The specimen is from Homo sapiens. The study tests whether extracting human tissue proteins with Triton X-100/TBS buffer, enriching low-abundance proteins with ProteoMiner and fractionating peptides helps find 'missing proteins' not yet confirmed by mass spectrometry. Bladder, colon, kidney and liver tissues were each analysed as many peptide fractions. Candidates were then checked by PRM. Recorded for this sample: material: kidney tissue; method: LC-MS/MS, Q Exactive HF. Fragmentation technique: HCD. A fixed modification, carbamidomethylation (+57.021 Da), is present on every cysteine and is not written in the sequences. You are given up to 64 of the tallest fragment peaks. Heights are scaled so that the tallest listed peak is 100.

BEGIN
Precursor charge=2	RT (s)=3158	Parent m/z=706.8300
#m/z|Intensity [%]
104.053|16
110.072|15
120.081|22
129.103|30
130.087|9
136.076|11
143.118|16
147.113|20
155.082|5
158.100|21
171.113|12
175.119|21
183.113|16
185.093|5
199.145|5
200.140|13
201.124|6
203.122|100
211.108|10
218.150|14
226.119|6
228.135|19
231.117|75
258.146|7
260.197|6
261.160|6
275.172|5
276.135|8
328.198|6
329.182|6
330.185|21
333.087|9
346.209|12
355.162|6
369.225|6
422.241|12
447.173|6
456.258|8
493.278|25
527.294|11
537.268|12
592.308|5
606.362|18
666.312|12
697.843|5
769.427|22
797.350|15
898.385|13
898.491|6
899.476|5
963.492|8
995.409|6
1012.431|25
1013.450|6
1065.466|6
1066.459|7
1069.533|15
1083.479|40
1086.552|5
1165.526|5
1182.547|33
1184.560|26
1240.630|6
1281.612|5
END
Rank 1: MVVANTMEDFQK (very strong)
Modifications: none
Molecular formula: C60H97N15O20S2
Calculated mass: 1411.6476 Da
Precursor mass error: -1.5 ppm
Share of listed intensity explained: 53%
Bonds covered: 9 of 11
Order taken from the database: A4-T6
Peaks accounted for: 147.113 y1, 275.172 y2, 422.241 y3, 537.268 y4, 666.312 y5, 797.350 y6, 1083.479 y9, 1182.547 y10, 1281.612 y11, 231.117 b2, 330.185 b3, 129.103 y1-H2O, 130.087 y1-NH3, 258.146 y2-NH3, 995.409 y8-NH3, 1065.466 y9-H2O, 1066.459 y9-NH3, 1165.526 y10-NH3, 203.122 a2, 143.118 int VA-CO, 171.113 int VA, 199.145 int VV, 276.135 int FQ, 104.053 imm M, 120.081 imm F